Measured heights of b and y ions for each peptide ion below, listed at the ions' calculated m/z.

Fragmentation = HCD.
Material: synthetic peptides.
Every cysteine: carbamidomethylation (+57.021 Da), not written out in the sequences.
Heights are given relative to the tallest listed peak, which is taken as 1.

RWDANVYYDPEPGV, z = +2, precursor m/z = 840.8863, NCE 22
• [175.108,0.009] = y2
• [272.160,1.000] = y3
• [343.188,0.004] = b2
• [401.203,0.009] = y4
• [458.215,0.006] = b3
• [498.256,0.133] = y5
• [529.252,0.005] = b4
• [592.262,0.005] = b9^2+
• [613.283,0.091] = y6
• [640.788,0.012] = b10^2+
• [643.295,0.011] = b5
• [705.310,0.010] = b11^2+
• [742.363,0.100] = b6
• [753.836,0.011] = b12^2+
• [776.346,0.029] = y7
• [782.347,0.019] = b13^2+
• [905.426,0.060] = b7
• [939.409,0.059] = y8
• [1038.478,0.005] = y9
• [1068.490,0.115] = b8
• [1152.521,0.004] = y10
• [1183.517,0.204] = b9
• [1280.569,0.005] = b10
• [1409.612,0.508] = b11

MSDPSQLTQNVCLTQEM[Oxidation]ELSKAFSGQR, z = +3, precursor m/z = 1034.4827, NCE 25
• [175.119,0.135] = y1
• [219.080,0.093] = b2
• [334.107,0.215] = b3
• [360.199,0.072] = y3
• [431.159,0.111] = b4
• [447.231,0.105] = y4
• [497.277,0.069] = y9^2+
• [518.192,0.120] = b5
• [594.299,0.143] = y5
• [635.316,0.068] = y11^2+
• [646.250,0.300] = b6
• [665.337,0.194] = y6
• [699.838,0.083] = y12^2+
• [759.334,0.520] = b7
• [763.867,0.110] = y13^2+
• [793.432,0.073] = y7
• [814.391,0.235] = y14^2+
• [860.382,0.196] = b8
• [870.933,0.144] = y15^2+
• [880.464,0.146] = y8
• [950.948,0.438] = y16^2+
• [988.440,0.150] = b9
• [993.548,0.056] = y9
• [1000.482,0.166] = y17^2+
• [1057.504,0.472] = y18^2+
• [1121.533,0.324] = y19^2+
• [1172.057,1.000] = y20^2+
• [1201.552,0.115] = b11
• [1228.599,0.511] = y21^2+
• [1292.628,0.186] = y22^2+
• [1328.109,0.072] = b23^2+
• [1336.144,0.101] = y23^2+
• [1384.671,0.209] = y24^2+
• [1485.700,0.071] = y26^2+

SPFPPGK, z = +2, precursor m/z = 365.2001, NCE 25
• [147.113,0.038] = y1
• [185.092,0.282] = b2
• [199.624,0.035] = y4^2+
• [204.134,0.028] = y2
• [273.158,0.085] = y5^2+
• [301.187,0.216] = y3
• [321.684,0.598] = y6^2+
• [332.160,0.073] = b3
• [398.240,1.000] = y4
• [429.213,0.014] = b4
• [526.266,0.003] = b5
• [545.308,0.432] = y5
• [583.287,0.011] = b6
• [642.361,0.041] = y6

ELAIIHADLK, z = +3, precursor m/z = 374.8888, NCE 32
• [147.113,0.540] = y1
• [243.134,0.030] = b2
• [260.197,1.000] = y2
• [292.164,0.338] = y5^2+
• [314.171,0.008] = b3
• [348.706,0.195] = y6^2+
• [375.224,0.348] = y3
• [405.248,0.055] = y7^2+
• [440.766,0.054] = y8^2+
• [446.261,0.385] = y4
• [583.320,0.627] = y5
• [696.404,0.334] = y6
• [809.488,0.024] = y7
• [880.525,0.009] = y8

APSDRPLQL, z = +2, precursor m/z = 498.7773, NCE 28
• [132.102,0.076] = y1
• [169.097,0.159] = b2
• [256.129,0.018] = b3
• [260.160,0.049] = y2
• [264.132,0.004] = b5^2+
• [369.201,0.024] = b7^2+
• [371.156,0.016] = b4
• [373.245,0.003] = y3
• [414.732,0.003] = y7^2+
• [433.230,0.242] = b8^2+
• [463.259,1.000] = y8^2+
• [470.297,0.037] = y4
• [527.257,0.056] = b5
• [624.310,0.009] = b6
• [626.398,0.047] = y5
• [737.394,0.143] = b7
• [741.425,0.086] = y6
• [828.457,0.668] = y7
• [865.453,0.103] = b8
• [925.510,0.108] = y8

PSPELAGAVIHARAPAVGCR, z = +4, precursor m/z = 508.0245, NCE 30
• [175.119,0.224] = y1
• [185.092,0.466] = b2
• [282.145,0.052] = b3
• [365.526,0.140] = y10^3+
• [403.221,0.141] = y11^3+
• [479.256,0.290] = y9^2+
• [502.609,0.210] = y15^3+
• [540.303,0.086] = y16^3+
• [547.785,0.555] = y10^2+
• [595.309,0.091] = b6
• [604.327,0.374] = y11^2+
• [615.669,0.689] = y18^3+
• [653.862,0.337] = y12^2+
• [689.380,0.245] = y13^2+
• [717.891,0.849] = y14^2+
• [753.410,1.000] = y15^2+
• [809.952,0.855] = y16^2+
• [822.436,0.110] = b9
• [874.473,0.419] = y17^2+

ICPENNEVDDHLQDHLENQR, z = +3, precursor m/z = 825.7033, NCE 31
• [175.119,0.145] = y1
• [274.122,0.520] = b2
• [417.220,0.134] = y3
• [546.263,0.143] = y4
• [645.321,0.271] = y10^2+
• [659.347,0.101] = y5
• [702.834,0.097] = y11^2+
• [760.348,0.107] = y12^2+
• [796.406,0.508] = y6
• [874.403,0.097] = y14^2+
• [911.433,0.256] = y7
• [931.425,0.127] = y15^2+
• [988.446,0.317] = y16^2+
• [1039.492,0.268] = y8
• [1052.968,0.093] = y17^2+
• [1101.494,1.000] = y18^2+
• [1152.576,0.242] = y9
• [1289.635,0.102] = y10